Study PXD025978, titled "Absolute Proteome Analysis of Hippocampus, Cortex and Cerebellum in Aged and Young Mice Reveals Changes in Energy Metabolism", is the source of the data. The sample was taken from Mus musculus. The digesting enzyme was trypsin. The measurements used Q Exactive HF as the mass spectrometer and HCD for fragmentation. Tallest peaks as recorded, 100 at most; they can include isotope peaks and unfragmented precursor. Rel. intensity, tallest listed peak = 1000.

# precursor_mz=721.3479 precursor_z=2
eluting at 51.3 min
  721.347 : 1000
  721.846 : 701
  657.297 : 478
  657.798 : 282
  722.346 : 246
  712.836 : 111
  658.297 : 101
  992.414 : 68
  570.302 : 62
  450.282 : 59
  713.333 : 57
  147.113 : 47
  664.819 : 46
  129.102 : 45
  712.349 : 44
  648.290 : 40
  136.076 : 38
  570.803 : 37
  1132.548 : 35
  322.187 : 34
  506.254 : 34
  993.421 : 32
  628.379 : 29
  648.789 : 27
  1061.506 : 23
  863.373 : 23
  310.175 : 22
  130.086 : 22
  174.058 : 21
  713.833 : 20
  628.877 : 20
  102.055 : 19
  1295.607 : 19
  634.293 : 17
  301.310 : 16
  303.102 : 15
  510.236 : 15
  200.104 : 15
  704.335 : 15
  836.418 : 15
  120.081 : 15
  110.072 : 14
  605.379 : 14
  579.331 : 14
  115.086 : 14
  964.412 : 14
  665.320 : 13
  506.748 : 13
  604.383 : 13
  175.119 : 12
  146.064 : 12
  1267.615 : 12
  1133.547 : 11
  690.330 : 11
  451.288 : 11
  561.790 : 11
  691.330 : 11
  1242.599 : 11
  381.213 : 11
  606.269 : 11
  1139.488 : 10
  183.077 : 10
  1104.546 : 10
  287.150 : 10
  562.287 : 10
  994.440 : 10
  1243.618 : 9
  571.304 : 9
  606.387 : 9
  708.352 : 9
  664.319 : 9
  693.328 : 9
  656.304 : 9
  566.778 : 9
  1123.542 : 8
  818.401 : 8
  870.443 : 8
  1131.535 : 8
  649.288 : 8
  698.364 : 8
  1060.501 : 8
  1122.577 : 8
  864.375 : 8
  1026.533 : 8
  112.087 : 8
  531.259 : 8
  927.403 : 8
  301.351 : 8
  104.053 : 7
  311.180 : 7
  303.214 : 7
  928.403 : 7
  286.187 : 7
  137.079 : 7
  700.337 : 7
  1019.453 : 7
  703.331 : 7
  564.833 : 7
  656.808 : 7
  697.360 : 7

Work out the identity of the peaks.
147.11 y(1), 303.21 y(2), 450.28 y(3), 579.33 y(4), 836.42 y(6), 570.30 y(8)(2+), 174.06 b(1), 303.10 b(2), 606.27 b(4), 863.37 b(6), 992.41 b(7), 1139.49 b(8), 1295.61 b(9), 648.29 b(9)(2+), 129.10 y(1)-H2O, 130.09 y(1)-NH3, 286.19 y(2)-NH3, 818.40 y(6)-H2O, 1122.58 y(8)-NH3, 561.79 y(8)-NH3(2+), 146.06 a(1), 712.35 p-H2O(2+), 712.84 p-NH3(2+), 721.35 p(2+), 102.06 immonium E, 104.05 immonium M, 112.09 immonium R-NH3, 120.08 immonium F, 451.29 y(3) M+1, 562.29 y(8)-NH3(2+) M+1, 570.80 y(8)(2+) M+1, 571.30 y(8)(2+) M+2, 648.79 b(9)(2+) M+1, 649.29 b(9)(2+) M+2, 713.33 p-NH3(2+) M+1, 713.83 p-NH3(2+) M+2, 721.85 p(2+) M+1, 722.35 p(2+) M+2, 864.38 b(6) M+1, 993.42 b(7) M+1

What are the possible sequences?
{"(ac)-MEFRQEEFRK": "firm, 99%"}

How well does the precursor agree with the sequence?
Calc. m/z 721.3483, error -0.5 ppm.

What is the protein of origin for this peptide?
Vesicular glutamate transporter 1 (Slc17a7, Q3TXX4), residues 1 to 10.